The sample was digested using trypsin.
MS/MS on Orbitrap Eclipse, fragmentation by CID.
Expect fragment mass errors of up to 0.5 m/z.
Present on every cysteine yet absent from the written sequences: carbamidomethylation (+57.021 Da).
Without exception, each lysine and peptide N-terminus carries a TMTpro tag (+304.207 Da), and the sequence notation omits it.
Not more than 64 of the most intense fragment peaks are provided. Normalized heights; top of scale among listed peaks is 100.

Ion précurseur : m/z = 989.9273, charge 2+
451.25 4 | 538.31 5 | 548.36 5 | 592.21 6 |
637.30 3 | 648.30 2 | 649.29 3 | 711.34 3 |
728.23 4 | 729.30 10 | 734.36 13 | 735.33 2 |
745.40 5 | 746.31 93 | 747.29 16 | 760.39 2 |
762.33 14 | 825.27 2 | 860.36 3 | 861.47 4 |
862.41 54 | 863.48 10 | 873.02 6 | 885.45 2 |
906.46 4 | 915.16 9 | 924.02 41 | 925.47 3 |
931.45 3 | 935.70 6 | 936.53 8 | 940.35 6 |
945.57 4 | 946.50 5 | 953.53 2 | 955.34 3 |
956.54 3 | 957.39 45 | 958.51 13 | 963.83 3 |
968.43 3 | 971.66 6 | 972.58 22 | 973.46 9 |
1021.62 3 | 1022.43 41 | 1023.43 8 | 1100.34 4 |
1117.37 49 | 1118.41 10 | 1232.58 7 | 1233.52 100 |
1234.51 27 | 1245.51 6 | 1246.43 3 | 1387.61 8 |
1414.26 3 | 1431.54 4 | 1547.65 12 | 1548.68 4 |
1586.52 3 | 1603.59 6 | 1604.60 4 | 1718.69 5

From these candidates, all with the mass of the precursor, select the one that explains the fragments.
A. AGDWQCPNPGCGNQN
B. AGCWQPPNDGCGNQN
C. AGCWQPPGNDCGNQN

A, namely AGDWQCPNPGCGNQN.

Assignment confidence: confident
Peak annotations: 548.36 is b3, 592.21 is y5, 649.29 is y6, 728.23 is y7-H2O, 729.30 is y7-NH3, 734.36 is b4, 735.33 is b4 isotope, 746.31 is y7, 747.29 is y7 isotope, 860.36 is y8, 862.41 is b5, 863.48 is b5 isotope, 940.35 is y9-NH3, 957.39 is y9, 958.51 is y9 isotope, 1022.43 is b6, 1023.43 is b6 isotope, 1100.34 is y10-NH3, 1117.37 is y10, 1118.41 is y10 isotope, 1233.52 is b8, 1234.51 is b8 isotope, 1245.51 is y11, 1246.43 is y11 isotope, 1387.61 is b10, 1431.54 is y12, 1547.65 is b11, 1548.68 is b11 isotope, 1603.59 is y14, 1718.69 is b13